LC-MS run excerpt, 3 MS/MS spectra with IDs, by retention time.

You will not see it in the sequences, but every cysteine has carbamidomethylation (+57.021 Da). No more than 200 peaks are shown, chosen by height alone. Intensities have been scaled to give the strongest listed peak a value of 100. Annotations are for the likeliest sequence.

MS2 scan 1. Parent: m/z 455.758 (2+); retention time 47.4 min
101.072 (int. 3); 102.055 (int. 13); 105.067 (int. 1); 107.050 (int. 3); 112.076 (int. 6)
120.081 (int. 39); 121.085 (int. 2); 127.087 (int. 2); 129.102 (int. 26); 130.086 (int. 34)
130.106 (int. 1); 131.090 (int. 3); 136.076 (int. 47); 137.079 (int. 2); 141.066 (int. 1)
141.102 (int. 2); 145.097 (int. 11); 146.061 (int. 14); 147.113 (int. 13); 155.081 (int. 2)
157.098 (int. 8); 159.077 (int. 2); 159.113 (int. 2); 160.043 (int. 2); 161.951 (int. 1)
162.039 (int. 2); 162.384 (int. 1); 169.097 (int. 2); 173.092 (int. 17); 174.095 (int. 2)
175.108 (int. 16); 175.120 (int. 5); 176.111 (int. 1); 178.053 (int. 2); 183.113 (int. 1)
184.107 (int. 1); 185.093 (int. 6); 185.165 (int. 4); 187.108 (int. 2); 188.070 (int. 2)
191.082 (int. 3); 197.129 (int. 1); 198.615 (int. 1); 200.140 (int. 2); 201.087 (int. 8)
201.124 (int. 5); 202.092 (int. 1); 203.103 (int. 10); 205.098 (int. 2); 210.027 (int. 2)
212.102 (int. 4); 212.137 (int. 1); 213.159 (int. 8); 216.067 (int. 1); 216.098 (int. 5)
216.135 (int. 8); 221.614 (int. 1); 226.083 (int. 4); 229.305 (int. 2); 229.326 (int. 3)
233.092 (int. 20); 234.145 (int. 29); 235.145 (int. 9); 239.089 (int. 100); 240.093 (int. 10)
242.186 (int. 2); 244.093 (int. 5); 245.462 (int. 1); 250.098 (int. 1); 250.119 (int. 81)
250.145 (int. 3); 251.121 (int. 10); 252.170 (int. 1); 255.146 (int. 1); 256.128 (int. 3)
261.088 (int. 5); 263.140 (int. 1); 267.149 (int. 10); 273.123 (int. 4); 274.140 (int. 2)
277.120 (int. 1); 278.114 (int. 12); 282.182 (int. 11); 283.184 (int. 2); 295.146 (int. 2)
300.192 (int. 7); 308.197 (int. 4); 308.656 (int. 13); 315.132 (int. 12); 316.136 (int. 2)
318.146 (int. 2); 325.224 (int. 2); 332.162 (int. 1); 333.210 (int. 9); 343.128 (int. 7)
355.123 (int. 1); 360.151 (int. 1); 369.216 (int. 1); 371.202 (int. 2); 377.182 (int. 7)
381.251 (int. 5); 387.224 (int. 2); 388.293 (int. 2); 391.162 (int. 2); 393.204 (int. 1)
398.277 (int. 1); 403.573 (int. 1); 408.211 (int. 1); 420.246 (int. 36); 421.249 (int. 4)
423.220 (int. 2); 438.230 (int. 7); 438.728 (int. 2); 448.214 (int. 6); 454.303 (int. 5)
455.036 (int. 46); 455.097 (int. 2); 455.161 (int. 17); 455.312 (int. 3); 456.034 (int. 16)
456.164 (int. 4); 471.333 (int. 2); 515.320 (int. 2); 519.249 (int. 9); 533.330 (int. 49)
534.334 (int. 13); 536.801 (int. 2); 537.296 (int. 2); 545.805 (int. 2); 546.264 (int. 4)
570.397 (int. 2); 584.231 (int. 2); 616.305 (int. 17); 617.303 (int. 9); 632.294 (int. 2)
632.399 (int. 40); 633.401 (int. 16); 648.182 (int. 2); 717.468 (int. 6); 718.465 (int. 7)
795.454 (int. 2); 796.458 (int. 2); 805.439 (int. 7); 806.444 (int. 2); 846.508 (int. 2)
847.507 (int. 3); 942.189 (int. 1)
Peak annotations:
129.102,y1-H2O
130.086,y1-NH3
130.106,y1-H2O M+1
131.090,y1-NH3 M+1
136.076,immonium Y
137.079,immonium Y M+1
147.113,y1
216.135,y2-H2O
234.145,y2
250.119,a2
251.121,a2 M+1
256.128,internal SVS-H2O
261.088,b2-NH3
274.140,internal SVS
278.114,b2
282.182,internal VLS-H2O
283.184,internal VLS-H2O M+1
300.192,internal VLS
333.210,y3
360.151,b3-NH3
377.182,b3
387.224,internal LSVS
420.246,y4
421.249,y4 M+1
515.320,y5-H2O
533.330,y5
534.334,y5 M+1
632.399,y6
633.401,y6 M+1
795.454,y7
796.458,y7 M+1
First choice: NYVLSVSK at M+1, probability 0.99
Measured neutral mass: 909.501 Da (M+1 peak)
Residues the ladder does not order: none

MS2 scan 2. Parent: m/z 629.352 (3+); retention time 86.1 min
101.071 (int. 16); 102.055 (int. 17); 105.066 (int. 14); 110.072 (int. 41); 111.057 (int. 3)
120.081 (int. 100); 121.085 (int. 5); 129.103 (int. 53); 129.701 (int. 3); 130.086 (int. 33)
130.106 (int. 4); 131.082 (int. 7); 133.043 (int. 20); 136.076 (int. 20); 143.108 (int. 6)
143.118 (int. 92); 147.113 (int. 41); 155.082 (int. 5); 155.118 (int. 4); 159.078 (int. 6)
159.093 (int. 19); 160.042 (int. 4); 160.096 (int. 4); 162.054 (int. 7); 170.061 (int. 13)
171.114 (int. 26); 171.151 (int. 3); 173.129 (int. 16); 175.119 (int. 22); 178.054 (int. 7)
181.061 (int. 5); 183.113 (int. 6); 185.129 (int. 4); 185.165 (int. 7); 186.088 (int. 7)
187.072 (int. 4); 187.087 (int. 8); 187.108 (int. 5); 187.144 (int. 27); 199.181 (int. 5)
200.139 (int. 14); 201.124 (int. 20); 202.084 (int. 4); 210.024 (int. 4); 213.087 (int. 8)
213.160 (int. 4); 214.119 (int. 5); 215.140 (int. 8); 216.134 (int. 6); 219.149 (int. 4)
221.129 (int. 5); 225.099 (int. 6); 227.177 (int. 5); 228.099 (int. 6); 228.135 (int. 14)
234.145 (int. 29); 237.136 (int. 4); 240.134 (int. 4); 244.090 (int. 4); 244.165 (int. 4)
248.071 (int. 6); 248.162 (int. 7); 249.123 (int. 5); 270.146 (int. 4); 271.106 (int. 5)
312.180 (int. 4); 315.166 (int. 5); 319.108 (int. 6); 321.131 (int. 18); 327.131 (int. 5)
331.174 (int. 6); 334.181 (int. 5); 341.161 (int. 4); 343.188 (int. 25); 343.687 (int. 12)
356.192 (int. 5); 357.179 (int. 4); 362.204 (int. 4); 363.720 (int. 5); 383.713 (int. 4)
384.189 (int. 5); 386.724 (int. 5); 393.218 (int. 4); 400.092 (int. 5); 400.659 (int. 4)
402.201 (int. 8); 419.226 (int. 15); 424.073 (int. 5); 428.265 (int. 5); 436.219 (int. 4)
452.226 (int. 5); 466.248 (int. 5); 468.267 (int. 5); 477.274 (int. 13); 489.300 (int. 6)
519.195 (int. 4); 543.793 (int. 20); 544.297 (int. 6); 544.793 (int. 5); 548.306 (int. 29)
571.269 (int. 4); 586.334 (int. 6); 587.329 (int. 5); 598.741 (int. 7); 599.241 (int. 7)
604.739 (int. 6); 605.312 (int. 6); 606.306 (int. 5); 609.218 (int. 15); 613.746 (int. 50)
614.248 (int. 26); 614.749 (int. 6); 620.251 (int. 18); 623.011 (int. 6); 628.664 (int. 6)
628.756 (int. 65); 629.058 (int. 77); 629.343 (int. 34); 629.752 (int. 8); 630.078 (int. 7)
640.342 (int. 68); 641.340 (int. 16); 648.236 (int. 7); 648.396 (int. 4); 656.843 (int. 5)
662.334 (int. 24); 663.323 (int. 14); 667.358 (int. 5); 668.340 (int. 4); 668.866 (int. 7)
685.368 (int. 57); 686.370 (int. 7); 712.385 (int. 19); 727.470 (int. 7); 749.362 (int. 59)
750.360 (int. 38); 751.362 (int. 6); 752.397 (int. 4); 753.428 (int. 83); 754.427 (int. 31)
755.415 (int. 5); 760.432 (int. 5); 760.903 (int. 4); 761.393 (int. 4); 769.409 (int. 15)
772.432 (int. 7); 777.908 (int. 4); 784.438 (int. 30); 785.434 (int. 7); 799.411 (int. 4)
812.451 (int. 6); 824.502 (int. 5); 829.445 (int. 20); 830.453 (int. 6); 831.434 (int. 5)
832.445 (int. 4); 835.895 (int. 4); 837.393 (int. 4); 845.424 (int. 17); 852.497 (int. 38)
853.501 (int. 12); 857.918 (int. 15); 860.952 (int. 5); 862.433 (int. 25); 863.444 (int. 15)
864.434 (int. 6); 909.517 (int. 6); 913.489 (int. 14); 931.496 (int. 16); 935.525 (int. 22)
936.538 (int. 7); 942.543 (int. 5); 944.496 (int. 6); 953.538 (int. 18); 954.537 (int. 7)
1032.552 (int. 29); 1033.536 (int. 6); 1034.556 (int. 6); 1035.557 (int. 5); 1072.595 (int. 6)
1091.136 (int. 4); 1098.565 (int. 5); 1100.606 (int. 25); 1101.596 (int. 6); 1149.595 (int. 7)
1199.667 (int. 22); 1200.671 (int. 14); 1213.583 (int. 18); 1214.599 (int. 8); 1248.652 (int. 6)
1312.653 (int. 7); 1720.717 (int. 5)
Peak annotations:
110.072,immonium H
120.081,immonium F
121.085,immonium F M+1
129.103,y1-H2O
130.086,y1-NH3
130.106,y1-H2O M+1
131.082,a2
147.113,y1
159.078,b2
173.129,internal SI-CO
183.113,internal SI-H2O
185.165,internal IV-CO
200.139,internal NI-CO
201.124,internal SI
202.084,internal SN
213.087,internal PD
213.160,internal IV
216.134,y2-H2O
221.129,internal TF-CO
225.099,internal HS
228.135,internal NI
234.145,y2
237.136,internal VH
244.165,a3
249.123,internal TF
315.166,internal SNI
334.181,y6-H2O(2+)
343.188,y6(2+)
343.687,y6(2+) M+1
383.713,y7-H2O(2+)
402.201,internal SNIS
428.265,b4
452.226,internal HSNI
466.248,y8(2+)
468.267,b9-H2O(2+)
477.274,b9(2+)
548.306,y5
623.011,p-NH3(3+)
640.342,b6
641.340,b6 M+1
667.358,y6-H2O
668.340,y6-NH3
668.866,b12(2+)
685.368,y6
686.370,y6 M+1
712.385,b13(2+)
753.428,b7
754.427,b7 M+1
760.903,b14-NH3(2+)
769.409,b14(2+)
784.438,y7
785.434,y7 M+1
824.502,a8
852.497,b8
853.501,b8 M+1
860.952,b16-NH3(2+)
913.489,y8-H2O
931.496,y8
935.525,b9-H2O
953.538,b9
954.537,b9 M+1
1032.552,y9
1100.606,b10
1199.667,b11
1200.671,b11 M+1
First choice: ASIRPDIVTFVHSNISK at M+2, probability 0.99
Measured neutral mass: 1885.034 Da (M+2 peak)
Residues the ladder does not order: A1-S2, I3-R4, P5-D6

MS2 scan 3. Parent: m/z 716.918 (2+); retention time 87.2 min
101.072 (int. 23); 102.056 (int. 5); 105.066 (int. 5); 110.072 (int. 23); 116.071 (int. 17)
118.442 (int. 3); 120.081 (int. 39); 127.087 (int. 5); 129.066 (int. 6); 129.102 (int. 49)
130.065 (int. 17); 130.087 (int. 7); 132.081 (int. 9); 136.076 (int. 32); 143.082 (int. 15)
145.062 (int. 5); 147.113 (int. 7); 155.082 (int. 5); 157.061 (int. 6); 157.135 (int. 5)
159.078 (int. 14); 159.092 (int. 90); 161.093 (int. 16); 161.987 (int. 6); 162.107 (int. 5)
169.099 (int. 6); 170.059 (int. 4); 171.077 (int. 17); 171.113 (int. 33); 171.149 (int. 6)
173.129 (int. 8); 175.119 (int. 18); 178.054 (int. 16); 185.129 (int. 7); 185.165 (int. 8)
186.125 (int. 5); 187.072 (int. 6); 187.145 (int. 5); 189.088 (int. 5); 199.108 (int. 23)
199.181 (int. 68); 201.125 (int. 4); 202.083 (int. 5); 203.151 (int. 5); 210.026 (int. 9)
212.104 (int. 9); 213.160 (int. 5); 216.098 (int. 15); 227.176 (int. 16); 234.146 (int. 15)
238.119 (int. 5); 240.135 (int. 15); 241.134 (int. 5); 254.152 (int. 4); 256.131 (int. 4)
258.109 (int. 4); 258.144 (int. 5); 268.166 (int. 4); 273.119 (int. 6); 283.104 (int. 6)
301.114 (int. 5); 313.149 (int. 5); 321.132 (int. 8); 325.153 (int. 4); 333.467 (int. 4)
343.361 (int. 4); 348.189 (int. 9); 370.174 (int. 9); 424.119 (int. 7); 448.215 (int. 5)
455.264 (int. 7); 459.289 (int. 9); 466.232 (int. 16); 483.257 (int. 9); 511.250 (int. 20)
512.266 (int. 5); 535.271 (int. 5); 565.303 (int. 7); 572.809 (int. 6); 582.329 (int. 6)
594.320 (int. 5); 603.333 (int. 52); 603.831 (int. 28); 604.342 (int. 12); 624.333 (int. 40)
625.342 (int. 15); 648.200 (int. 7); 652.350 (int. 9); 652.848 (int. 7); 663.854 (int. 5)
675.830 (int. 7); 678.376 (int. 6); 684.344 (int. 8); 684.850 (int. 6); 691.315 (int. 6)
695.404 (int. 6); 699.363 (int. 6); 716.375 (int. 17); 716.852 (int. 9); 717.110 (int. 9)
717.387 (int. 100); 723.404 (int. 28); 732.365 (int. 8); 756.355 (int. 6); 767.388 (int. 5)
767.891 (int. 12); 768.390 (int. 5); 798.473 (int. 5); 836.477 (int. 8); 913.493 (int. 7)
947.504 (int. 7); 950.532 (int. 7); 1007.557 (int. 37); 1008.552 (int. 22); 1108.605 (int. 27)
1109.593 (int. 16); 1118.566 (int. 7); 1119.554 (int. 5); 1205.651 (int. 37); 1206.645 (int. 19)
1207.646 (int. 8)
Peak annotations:
129.102,y1-H2O
130.087,y1-NH3
136.076,immonium Y
147.113,y1
199.181,a2
227.176,b2
234.146,y2
238.119,internal PTG-H2O
256.131,internal PTG
273.119,internal TGN
348.189,y3
370.174,internal PTGN
483.257,internal PTGNL
511.250,y4
582.329,internal PTGNLV
594.320,y11-H2O(2+)
603.333,y11(2+)
603.831,y11(2+) M+1
624.333,y5
625.342,y5 M+1
723.404,y6
836.477,y7
950.532,y8
1007.557,y9
1008.552,y9 M+1
1108.605,y10
1205.651,y11
1206.645,y11 M+1
1207.646,y11 M+2
First choice: LLPTGNLVLYNSK at M+1, probability 0.99
Measured neutral mass: 1431.821 Da (M+1 peak)
Residues the ladder does not order: none

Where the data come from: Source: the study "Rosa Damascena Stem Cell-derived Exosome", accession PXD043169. Origin (species): Rosa x damascena. Sample details: material: stem cell-derived exosome; extract: SDS-PAGE in-gel tryptic digest. For digestion, trypsin was used. These spectra were measured on Q Exactive.